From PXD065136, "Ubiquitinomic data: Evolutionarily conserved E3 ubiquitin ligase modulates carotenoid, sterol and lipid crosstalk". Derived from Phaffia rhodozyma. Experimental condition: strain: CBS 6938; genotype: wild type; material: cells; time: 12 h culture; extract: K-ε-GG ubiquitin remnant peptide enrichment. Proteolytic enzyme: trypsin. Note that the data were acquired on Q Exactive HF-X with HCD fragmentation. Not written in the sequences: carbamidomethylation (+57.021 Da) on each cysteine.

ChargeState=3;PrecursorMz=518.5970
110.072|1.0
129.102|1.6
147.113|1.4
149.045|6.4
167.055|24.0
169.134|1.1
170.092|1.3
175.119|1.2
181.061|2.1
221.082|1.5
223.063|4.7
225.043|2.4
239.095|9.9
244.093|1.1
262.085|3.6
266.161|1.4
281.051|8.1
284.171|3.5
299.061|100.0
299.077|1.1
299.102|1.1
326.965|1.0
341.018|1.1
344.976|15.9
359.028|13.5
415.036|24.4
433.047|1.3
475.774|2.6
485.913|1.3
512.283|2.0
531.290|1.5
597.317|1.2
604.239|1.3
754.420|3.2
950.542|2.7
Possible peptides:
  NM[Oxidation]VDQPVK[GG]IDHK - 90%
Precursor mass error: +1.5 ppm
Matched intensity: 11%
From protein: Hexose transport-related protein (A0A0F7SE42)
Residues: 501-512
Taxon: Phaffia rhodozyma
Observed mass: 1552.769 Da
Annotation:
262.085,b2
284.171,y2
754.420,y5
950.542,y7
475.774,y7 2+
512.283,y4
129.102,y1-H2O
531.290,y8-NH3 2+
266.161,y2-H2O
147.113,y1
604.239,b5
597.317,y9 2+
110.072,immonium H